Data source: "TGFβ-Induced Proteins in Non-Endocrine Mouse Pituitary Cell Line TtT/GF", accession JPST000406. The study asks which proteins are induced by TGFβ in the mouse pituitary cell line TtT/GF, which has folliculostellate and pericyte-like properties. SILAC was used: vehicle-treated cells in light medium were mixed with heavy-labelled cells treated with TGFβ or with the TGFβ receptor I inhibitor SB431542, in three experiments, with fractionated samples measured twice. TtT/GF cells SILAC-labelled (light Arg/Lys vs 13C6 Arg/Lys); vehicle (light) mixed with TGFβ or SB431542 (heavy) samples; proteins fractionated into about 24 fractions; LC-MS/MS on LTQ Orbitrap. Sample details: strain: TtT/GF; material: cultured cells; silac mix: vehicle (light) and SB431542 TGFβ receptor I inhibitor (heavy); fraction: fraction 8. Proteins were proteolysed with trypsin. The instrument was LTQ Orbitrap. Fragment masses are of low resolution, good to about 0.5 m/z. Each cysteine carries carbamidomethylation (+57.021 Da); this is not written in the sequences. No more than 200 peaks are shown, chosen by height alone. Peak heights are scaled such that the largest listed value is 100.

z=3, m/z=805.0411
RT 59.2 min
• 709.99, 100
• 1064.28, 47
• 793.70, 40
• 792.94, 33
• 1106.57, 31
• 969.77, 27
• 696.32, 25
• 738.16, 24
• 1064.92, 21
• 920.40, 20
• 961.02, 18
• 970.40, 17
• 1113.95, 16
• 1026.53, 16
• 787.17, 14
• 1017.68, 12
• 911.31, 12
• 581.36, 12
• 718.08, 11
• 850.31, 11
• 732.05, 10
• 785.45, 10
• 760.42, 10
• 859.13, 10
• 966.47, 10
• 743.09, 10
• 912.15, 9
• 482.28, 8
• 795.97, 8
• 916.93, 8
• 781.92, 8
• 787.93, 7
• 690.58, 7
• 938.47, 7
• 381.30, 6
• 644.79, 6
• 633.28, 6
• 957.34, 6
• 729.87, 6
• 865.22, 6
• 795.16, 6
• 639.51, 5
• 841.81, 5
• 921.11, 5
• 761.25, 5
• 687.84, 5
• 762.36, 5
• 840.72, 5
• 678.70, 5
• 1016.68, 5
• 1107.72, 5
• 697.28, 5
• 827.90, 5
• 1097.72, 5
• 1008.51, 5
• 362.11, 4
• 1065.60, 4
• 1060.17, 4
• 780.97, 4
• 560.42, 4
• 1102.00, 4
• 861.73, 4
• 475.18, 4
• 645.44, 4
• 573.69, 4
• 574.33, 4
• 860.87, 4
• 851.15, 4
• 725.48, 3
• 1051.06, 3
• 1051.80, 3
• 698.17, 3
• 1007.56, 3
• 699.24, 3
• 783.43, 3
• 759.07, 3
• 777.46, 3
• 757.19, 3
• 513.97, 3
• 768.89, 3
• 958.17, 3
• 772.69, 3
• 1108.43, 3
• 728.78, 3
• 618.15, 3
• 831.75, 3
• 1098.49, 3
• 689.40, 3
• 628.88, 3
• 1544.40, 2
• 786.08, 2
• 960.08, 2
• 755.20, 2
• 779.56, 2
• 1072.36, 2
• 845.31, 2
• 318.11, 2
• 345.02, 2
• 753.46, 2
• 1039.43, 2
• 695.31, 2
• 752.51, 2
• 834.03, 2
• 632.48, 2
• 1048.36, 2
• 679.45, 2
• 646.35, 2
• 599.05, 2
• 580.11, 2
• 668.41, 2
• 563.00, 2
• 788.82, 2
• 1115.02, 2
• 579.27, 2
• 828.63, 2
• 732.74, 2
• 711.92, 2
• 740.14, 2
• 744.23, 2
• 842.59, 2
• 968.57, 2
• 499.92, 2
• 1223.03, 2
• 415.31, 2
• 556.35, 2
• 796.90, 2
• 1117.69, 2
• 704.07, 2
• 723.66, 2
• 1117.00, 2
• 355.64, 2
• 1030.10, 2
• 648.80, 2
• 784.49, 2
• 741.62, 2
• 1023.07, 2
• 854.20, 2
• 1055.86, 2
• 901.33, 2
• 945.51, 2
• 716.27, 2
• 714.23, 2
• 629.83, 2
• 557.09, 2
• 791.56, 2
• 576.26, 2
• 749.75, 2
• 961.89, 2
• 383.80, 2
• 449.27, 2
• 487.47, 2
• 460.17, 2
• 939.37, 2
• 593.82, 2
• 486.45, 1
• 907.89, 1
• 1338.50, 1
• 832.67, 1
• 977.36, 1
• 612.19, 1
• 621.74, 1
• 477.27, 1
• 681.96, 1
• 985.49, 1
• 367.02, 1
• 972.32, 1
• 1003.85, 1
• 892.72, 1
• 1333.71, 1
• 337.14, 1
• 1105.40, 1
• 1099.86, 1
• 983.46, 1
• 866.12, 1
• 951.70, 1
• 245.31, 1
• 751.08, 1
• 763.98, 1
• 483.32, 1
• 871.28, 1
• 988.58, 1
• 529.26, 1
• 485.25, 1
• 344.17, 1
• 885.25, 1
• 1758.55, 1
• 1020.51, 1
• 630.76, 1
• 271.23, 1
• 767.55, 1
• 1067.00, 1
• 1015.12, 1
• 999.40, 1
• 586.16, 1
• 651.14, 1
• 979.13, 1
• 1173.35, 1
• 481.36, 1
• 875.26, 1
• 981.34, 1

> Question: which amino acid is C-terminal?
Arginine, symbol R.

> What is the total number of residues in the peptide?
It has 21 residues.

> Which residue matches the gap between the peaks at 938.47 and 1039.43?
A difference of 100.96 is observed; it matches threonine (T), residue mass 101.05.

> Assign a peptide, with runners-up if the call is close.
NSCIVCNMGHSNTEIDVTSLR[Label:13C(6)]
How sure: 99%

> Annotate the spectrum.
- b3, 362.11
- y3, 381.30
- b4, 475.18
- y4, 482.28
- y4+i, 483.32
- b5, 574.33
- y5, 581.36
- b12²⁺, 687.84
- y12²⁺, 689.40
- y6, 696.32
- y6+i, 697.28
- y13²⁺, 718.08
- b13²⁺ or y19³⁺, 738.16
- y14²⁺, 783.43
- b14-H2O²⁺, 793.70
- b15-H2O²⁺, 850.31
- b15²⁺, 859.13
- b16²⁺, 916.93
- y16²⁺, 920.40
- y8, 938.47
- y8+i, 939.37
- y17-H2O²⁺, 961.02
- b17²⁺, 966.47
- y17²⁺, 969.77
- y18²⁺, 1026.53
- y9, 1039.43
- y19²⁺, 1106.57

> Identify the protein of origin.
S-adenosylhomocysteine hydrolase-like protein 1 (Ahcyl1, Q80SW1), residues 390 to 410.

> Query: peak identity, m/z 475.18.
It is b4 at m/z 475.18: the first 4 residues (NSCI), charge 1+.

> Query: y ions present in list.
y3, y4, y5, y6, y8, y9, y12, y13, y14, y16, y17, y18 and y19.